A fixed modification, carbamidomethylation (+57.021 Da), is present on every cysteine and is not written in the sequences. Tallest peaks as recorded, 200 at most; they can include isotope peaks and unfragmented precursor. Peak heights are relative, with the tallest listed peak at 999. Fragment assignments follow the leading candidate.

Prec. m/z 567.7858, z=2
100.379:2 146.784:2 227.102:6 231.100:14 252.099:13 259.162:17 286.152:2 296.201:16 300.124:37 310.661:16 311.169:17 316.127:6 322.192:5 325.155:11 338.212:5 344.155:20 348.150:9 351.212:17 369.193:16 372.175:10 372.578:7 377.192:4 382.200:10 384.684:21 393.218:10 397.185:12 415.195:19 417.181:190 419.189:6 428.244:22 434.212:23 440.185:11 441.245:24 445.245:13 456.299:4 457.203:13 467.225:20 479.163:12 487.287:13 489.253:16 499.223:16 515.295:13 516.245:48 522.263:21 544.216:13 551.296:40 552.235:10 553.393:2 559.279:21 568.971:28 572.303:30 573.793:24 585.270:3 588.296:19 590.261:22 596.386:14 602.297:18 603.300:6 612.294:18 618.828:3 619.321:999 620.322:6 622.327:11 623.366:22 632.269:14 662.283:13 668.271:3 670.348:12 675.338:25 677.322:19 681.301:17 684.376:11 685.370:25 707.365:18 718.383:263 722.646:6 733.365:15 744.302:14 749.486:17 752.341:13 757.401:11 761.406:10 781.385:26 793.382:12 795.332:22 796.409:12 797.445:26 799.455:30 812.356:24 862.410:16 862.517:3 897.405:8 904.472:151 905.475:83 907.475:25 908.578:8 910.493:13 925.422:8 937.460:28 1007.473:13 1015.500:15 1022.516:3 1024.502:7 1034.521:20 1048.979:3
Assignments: y3 +FAR at 393.218; y4 +E at 522.263; y5 +P at 619.321; y6 +V at 718.383; y7 +W at 904.472; b2 +TE at 231.100; b3 +W at 417.181; b4 +V at 516.245; y5-NH3 at 602.297; y8-H2O at 1015.500; precursor-NH3++ at 559.279; int(PE) at 227.102; int(EW) at 316.127; int(EWV-H2O) at 397.185; int(EWV) at 415.195; y5-NH3 M+1 at 603.300; y5 M+1 at 620.322; y7 M+1 at 905.475
Proposed sequence: TEWVPEFAR (0.99)
PTMs: none
Chemical formula: C53H75N13O15
Theoretical neutral mass: 1133.5506 Da
Bond coverage: 5 of 8
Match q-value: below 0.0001
Protein: ATPase (BKM63_08920, A0A1J7CN11)
Neutral mass: 1133.557 Da
Residues whose order the peaks leave open: T1-E2, F7-R9

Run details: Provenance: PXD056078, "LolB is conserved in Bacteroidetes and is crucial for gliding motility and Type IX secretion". The sample under study is from Flavobacterium johnsoniae. Digestion protease: trypsin. The peptides were measured on timsTOF Pro.